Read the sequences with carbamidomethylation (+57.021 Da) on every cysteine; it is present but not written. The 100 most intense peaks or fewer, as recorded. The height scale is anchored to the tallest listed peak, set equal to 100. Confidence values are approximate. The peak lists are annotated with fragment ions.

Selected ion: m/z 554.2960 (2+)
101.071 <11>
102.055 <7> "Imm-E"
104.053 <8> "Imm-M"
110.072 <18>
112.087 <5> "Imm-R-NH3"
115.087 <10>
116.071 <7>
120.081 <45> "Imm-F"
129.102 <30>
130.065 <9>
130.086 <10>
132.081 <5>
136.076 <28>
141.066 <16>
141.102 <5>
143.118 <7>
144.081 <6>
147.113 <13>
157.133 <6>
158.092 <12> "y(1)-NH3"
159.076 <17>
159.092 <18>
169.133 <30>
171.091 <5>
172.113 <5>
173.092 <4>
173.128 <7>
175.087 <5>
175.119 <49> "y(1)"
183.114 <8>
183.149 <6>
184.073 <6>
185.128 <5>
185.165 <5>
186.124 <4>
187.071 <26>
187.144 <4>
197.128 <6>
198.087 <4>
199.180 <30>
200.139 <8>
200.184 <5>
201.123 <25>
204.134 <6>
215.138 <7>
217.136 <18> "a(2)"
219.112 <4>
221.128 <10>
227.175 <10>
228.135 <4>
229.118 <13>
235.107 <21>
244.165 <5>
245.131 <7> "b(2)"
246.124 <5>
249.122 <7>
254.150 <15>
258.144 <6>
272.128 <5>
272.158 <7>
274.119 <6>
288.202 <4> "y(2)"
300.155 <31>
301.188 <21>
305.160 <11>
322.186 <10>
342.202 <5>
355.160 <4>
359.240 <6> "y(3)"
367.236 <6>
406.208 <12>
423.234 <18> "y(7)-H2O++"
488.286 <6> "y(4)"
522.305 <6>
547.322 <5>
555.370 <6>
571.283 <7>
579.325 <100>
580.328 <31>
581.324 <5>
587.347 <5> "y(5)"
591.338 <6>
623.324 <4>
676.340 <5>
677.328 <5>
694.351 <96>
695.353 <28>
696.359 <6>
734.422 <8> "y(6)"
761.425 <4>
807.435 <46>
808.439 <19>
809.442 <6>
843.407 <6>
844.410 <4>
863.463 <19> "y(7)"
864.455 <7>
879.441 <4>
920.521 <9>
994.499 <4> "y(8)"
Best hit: LMEFVEAIR
Estimated confidence: secure
Could also be: none
Modifications: none | Elemental formula: C50H82N12O14S | Calculated monoisotopic mass: 1106.5794 Da | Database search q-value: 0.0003 | Protein match: Mediator of RNA polymerase II transcription subunit 14 (rgr1, Q7S154) | Position in protein: 831-839 | Measured neutral mass: 1106.577 Da | Stretches of unproven order: none
Looks chimeric with: ADLLDGVTFR [z=2] - b(2) 187.071, b(3) 300.155, y(2) 322.186, y(4) 522.305, y(5) 579.325, y(6) 694.351, y(7) 807.435, y(8) 920.521

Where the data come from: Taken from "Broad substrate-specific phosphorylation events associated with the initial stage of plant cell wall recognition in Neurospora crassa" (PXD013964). Source organism: Neurospora crassa. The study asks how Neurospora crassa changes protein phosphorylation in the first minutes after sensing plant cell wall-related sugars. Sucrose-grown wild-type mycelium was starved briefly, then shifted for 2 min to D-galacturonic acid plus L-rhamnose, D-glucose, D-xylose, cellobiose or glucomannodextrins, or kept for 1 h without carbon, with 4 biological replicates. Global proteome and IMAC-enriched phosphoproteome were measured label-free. Digest: trypsin. MS used: Q Exactive.